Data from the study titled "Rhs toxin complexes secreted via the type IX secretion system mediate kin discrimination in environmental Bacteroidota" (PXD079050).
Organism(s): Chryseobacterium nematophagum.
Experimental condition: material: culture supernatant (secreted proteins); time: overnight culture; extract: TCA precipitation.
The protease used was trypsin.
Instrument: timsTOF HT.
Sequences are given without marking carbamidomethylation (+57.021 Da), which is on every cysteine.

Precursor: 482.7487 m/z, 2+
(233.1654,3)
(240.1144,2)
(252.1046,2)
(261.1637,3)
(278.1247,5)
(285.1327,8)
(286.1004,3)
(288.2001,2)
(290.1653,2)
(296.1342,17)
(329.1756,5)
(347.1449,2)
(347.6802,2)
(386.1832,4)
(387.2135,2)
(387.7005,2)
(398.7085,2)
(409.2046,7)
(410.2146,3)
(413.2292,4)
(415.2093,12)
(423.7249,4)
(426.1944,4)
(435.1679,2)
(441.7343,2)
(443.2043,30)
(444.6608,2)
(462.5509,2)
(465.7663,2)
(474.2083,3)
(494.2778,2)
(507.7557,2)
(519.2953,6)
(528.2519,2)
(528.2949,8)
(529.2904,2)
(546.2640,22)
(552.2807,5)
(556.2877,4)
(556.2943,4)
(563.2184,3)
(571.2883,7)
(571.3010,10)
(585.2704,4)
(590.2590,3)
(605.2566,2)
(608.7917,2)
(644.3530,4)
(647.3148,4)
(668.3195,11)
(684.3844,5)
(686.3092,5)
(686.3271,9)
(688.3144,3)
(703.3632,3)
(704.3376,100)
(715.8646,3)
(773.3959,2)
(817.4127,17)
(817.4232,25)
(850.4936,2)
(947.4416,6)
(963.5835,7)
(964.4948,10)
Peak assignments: 409.2046 is y3 +FKD; 546.2640 is y4 +H; 647.3148 is y5 +T; 704.3376 is y6 +G; 817.4232 is y7 +I; 261.1637 is b2 +FI; 556.2877 is b5 +GTH; 703.3632 is b6 +F; 528.2519 is y4-H2O; 686.3271 is y6-H2O; 233.1654 is a2; 528.2949 is a5; 964.4948 is precursor; 278.1247 is int. GTH-H2O; 285.1327 is int. HF; 296.1342 is int. GTH; 386.1832 is int. THF; 413.2292 is int. HFK; 443.2043 is int. GTHF
ID: FIGTHFKD
Confidence: 0.99
Elemental formula: C46H65N11O12
Monoisotopic mass: 963.4814 Da
Precursor mass error: +1.5 ppm
Intensity explained: 60%
Protein: Chaperone protein DnaK (dnaK, A0A3M7LBM4)
Species: Chryseobacterium nematophagum
Specificity: one end was not made by the enzyme